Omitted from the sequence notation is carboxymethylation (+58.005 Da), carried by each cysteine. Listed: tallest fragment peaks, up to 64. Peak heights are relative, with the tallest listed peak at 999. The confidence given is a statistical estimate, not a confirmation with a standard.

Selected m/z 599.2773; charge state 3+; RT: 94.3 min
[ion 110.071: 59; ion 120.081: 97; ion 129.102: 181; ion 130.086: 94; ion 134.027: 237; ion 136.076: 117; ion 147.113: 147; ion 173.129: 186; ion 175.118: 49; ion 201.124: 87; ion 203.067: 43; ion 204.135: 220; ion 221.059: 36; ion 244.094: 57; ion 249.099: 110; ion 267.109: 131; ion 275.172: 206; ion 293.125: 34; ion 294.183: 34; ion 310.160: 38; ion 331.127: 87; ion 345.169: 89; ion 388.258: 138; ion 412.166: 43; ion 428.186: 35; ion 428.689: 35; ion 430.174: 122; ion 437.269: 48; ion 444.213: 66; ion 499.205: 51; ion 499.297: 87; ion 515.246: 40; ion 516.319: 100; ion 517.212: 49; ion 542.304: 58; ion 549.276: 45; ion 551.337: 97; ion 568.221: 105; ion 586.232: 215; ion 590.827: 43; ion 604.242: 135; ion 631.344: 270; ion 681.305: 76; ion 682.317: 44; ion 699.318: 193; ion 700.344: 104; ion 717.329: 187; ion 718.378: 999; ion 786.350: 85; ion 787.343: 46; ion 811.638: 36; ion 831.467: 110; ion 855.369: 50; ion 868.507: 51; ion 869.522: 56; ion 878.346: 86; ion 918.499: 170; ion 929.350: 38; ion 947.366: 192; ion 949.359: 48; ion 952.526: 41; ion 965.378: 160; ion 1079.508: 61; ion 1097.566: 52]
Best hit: EHYSSLCSLSDQLAGK
Assignment confidence: 99%
Could also be: none in contention
Mods: only the fixed ones; Calculated mass: 1794.8094 Da; Precursor error: +0.4 ppm; Backbone bonds with an ion: 14 of 15; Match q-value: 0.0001; From protein: Metalloreductase STEAP3 (STEAP3, Q658P3); Taxon: Homo sapiens
Annotation: immonium H = 110.071, y_1-H2O = 129.102, y_1-NH3 = 130.086, immonium Y = 136.076, y_1 = 147.113, int(SL-CO) = 173.129, int(SL) = 201.124, int(SD) = 203.067, y_2 = 204.135, int(DQ) = 244.094, b_2-H2O = 249.099, b_2 = 267.109, y_3 = 275.172, int(SDQ) = 331.127, y_4 = 388.258, b_3-H2O = 412.166, b_3 = 430.174, int(LSDQ) = 444.213, b_4-H2O = 499.205, y_5-NH3 = 499.297, y_5 = 516.319, b_4 = 517.212, b_5-H2O = 586.232, b_5 = 604.242, y_6 = 631.344, b_6-H2O = 699.318, b_6 = 717.329, y_7 = 718.378, y_8 = 831.467, b_7 = 878.346, y_9 = 918.499, b_8-H2O = 947.366, b_8 = 965.378, y_10 = 1079.508

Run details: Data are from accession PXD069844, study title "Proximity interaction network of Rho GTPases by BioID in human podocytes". This one is from Homo sapiens. The protease used was trypsin. MS/MS acquired on Orbitrap Fusion.